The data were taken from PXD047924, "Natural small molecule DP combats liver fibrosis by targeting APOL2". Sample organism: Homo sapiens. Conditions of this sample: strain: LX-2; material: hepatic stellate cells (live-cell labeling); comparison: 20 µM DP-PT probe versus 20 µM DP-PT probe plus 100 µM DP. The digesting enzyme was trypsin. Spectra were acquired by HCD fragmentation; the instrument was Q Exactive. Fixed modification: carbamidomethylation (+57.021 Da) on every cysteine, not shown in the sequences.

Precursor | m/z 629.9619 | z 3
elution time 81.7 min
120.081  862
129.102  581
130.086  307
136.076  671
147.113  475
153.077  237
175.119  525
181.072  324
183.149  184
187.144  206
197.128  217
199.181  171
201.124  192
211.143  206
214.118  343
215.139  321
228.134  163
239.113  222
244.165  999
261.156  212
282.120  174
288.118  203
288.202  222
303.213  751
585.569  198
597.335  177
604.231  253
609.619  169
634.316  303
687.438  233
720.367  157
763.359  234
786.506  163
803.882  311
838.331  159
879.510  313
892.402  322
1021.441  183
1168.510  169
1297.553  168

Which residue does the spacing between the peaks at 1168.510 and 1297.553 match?
Here the gap is 129.043, a match for glutamate (E) with its residue mass of 129.043.

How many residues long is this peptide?
Residue count: 15.

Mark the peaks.
120.08 is F immonium; 153.08 is a1; 175.12 is y1; 181.07 is b1; 282.12 is b2; 303.21 is y2; 634.32 is y5; 720.37 is b6; 763.36 is y6; 803.88 is y13^2+; 892.40 is y7; 1021.44 is y8; 1168.51 is y9; 1297.55 is y10

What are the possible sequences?
(carb)-HTPLVEFEEEESDKR
Posterior probability: 0.85